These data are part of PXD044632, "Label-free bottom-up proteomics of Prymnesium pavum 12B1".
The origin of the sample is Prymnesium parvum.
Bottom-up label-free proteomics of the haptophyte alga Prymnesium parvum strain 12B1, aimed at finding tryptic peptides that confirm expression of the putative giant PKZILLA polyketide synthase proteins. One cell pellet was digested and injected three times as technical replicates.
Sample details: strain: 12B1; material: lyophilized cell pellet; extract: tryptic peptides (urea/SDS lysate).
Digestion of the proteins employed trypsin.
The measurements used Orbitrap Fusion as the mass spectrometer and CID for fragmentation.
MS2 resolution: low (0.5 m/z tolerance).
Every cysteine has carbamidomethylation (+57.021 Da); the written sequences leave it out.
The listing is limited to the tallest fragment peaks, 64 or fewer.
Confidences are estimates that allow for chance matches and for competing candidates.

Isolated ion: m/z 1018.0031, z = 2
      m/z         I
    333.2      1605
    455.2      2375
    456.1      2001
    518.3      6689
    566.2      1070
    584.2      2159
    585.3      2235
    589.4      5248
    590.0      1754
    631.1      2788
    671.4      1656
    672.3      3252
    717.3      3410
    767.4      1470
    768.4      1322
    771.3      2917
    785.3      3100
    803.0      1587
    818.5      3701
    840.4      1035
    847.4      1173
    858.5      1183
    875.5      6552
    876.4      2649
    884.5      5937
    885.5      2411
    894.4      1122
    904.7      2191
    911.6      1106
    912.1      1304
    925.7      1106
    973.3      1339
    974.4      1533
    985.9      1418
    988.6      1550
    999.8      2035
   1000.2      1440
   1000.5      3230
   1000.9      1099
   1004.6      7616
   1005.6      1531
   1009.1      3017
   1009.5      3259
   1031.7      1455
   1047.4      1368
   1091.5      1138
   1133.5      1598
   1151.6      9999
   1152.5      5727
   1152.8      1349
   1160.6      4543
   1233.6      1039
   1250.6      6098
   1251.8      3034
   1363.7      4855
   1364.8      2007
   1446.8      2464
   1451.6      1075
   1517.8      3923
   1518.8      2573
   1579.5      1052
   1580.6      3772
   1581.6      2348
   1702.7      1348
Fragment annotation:
ion	m/z
y11	1151.6
y10	1004.6
y5	518.3
y9	875.5
y12	1250.6
b9	884.5
y11 M+1	1152.5
y6	589.4
y13	1363.7
b11	1160.6
b15	1517.8
y8	818.5
y7	717.3
b7	672.3
b8	785.3
y12 M+1	1251.8
p-H2O²⁺	1009.1
y9 M+1	876.4
b15 M+1	1518.8
b14	1446.8
b9 M+1	885.5
y13 M+1	1364.8
y3	333.2
y11-H2O	1133.5
y10 M+1	1005.6
b8-H2O	767.4
b10	1031.7
y9-NH3	858.5
y12-NH3	1233.6
Assignment: IADASDVIVFEGTQAGQTGR
Chance of being right: 0.99
Mods: none
Theoretical neutral mass: 2034.0018 Da
Share of listed intensity explained: 64%
Backbone bonds with an ion: 10 of 19
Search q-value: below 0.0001
Precursor neutral mass: 2033.992 Da